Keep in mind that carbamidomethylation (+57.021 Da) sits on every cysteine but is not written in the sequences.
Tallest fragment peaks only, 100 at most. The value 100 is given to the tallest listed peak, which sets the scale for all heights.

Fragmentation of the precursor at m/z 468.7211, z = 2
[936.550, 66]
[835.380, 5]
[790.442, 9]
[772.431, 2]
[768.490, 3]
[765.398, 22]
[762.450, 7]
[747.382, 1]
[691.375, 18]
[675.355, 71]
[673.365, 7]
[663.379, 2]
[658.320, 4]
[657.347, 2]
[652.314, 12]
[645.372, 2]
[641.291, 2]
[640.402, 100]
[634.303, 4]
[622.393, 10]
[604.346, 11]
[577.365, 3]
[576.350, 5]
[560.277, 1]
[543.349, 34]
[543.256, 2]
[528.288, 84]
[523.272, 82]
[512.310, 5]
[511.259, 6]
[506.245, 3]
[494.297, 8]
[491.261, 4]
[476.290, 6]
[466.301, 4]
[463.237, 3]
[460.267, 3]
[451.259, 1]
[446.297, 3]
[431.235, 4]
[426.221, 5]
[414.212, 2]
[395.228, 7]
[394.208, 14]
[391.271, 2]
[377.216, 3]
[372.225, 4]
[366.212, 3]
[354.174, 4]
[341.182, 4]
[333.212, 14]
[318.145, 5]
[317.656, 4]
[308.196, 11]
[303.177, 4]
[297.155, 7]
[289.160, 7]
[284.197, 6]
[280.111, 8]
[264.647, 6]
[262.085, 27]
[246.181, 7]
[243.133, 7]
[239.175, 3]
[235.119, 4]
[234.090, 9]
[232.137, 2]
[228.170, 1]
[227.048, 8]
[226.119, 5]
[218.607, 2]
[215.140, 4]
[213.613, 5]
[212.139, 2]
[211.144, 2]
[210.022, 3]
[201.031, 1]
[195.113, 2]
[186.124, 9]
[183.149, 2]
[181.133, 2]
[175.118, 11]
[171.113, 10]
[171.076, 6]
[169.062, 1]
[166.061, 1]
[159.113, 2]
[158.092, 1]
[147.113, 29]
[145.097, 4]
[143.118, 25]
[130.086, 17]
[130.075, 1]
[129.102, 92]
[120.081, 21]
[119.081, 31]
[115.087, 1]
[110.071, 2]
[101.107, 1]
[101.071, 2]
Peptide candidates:
1. TCFPQQR, 0.99
Modified residues: only the fixed ones
Formula: C39H61N13O12S
Intensity explained: 23%
Precursor neutral mass: 935.428 Da
Order taken from the database: none
Explained peaks: 175.118 -> y1, 303.177 -> y2, 431.235 -> y3, 528.288 -> y4, 264.647 -> y4 2+, 675.355 -> y5, 835.380 -> y6, 262.085 -> b2, 158.092 -> y1-NH3, 414.212 -> y3-NH3, 511.259 -> y4-NH3, 234.090 -> a2, 354.174 -> internal-PQQ, 101.071 -> imm Q, 120.081 -> imm F

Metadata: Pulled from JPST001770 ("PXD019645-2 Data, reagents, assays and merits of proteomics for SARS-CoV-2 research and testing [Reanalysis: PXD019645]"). The digesting enzyme was trypsin. The instrument in this experiment was Orbitrap Fusion Lumos.